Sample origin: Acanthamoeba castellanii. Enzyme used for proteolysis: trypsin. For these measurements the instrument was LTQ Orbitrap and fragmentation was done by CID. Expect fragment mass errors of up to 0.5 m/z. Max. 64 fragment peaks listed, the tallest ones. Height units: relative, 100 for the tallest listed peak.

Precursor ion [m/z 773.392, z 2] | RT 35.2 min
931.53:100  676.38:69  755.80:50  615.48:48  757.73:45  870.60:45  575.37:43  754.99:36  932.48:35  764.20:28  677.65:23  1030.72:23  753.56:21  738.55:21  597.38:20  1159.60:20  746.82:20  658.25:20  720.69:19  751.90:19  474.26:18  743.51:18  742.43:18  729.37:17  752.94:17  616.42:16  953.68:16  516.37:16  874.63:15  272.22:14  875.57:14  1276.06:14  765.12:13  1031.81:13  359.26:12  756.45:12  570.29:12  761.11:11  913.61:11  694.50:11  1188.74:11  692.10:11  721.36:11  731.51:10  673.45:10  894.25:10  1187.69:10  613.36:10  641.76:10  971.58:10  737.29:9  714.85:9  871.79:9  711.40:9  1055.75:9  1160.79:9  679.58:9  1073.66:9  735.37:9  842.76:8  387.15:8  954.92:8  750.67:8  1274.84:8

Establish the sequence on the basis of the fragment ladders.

The 2+ precursor at m/z 773.392 corresponds to a neutral mass of 1544.769 Da.

y fragments, read from the C-terminus, starting with one water and one proton (19.018):
y2 272.22: +253.20 = a gap that could be P + R
y3 359.26: +87.04 = S
y4 474.26: +115.00 = D
y5 575.37: +101.11 = T
y6 676.38: +101.01 = T
y8 874.63: +198.25 = a gap that could be P + T, or V + V
y9 931.53: +56.90 = G
y10 1030.72: +99.19 = V
y11 1159.60: +128.88 = E
Remaining mass between the last y ion and MH+: 386.18 = an unresolved gap

Take a proton (1.007) as the start and read the b series from the N-terminus:
b? 387.15: +386.14 = an unresolved gap
b? 516.37: +129.22 = E
b? 615.48: +99.11 = V
b? 870.60: +255.12 = a gap that could be R + V
b? 971.58: +100.98 = T
b? 1187.69: +216.11 = a gap that could be D + T, or E + S
MH+ minus water minus the last b ion: 340.08 = an unresolved gap

Putting the steps together: (386.14 Da)EVG(198.25 Da)TTDS(253.20 Da). This is not a full sequence.

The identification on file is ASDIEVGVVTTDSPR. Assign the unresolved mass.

ASDI weighs 386.180, for the gap of 386.14.
VV weighs 198.137, for the gap of 198.25.
PR weighs 253.154, for the gap of 253.20.
The whole peptide comes to 1544.768 Da, against 1544.769 measured.

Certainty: 99%
Peak assignments:
| m/z | ion |
|---|---|
| 931.53 | y9 |
| 676.38 | y6 |
| 615.48 | b6 |
| 870.60 | b9 |
| 575.37 | y5 |
| 932.48 | y9 isotope |
| 1030.72 | y10 |
| 597.38 | b6-H2O |
| 1159.60 | y11 |
| 474.26 | y4 |
| 743.51 | a8 |
| 616.42 | b6 isotope |
| 516.37 | b5 |
| 874.63 | y8 |
| 272.22 | y2 |
| 1031.81 | y10 isotope |
| 359.26 | y3 |
| 694.50 | y13 2+ |
| 1187.69 | b12 |
| 971.58 | b10 |
| 871.79 | b9 isotope |
| 1160.79 | y11 isotope |
| 387.15 | b4 |